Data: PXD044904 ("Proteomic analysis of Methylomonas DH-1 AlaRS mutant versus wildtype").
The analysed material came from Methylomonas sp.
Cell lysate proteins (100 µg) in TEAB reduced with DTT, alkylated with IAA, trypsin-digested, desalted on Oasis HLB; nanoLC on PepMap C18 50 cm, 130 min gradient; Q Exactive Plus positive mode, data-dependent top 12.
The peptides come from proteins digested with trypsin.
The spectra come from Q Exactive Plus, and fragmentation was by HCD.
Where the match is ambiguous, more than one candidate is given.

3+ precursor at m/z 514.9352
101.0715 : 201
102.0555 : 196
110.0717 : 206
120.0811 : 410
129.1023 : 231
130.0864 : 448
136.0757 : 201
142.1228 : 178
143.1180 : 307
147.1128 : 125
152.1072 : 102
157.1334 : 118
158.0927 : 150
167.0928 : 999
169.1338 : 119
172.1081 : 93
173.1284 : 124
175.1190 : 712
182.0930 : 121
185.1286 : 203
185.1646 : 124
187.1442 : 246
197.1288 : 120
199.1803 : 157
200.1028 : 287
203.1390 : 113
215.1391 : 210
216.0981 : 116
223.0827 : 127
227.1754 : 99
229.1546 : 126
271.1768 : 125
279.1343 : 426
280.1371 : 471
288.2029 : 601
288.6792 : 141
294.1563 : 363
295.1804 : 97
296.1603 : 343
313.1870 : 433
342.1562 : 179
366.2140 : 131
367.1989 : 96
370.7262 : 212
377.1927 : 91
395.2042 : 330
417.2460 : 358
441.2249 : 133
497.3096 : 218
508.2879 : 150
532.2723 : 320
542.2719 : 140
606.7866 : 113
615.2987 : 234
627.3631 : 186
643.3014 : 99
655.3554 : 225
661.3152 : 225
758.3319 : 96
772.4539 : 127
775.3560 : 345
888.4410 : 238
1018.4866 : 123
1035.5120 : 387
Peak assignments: 175.1190 is y1+, 288.2029 is y2+, 417.2460 is y3+, 532.2723 is y4+, 661.3152 is y5+, 775.3560 is y6+, 888.4410 is y7+, 1035.5120 is y8+, 615.2987 is y9++, 215.1391 is b2+, 508.2879 is b4+, 655.3554 is b5+, 158.0927 is y1-NH3+, 271.1768 is y2-NH3+, 643.3014 is y5-H2O+, 758.3319 is y6-NH3+, 1018.4866 is y8-NH3+, 606.7866 is y9-NH3++, 197.1288 is b2-H2O+, 187.1442 is a2+, 627.3631 is a5+, 377.1927 is internal-TVH(+57.02)-H2O, 395.2042 is internal-TVH(+57.02), 441.2249 is internal-VH(+57.02)F, 542.2719 is internal-TVH(+57.02)F, 102.0555 is Imm-E, 110.0717 is Imm-H, 120.0811 is Imm-F
Candidate sequences:
  LTVH(+57.02)FINEDEIR, 0.90
Bond coverage: 10 of 11; Order not shown by the fragments: L1-T2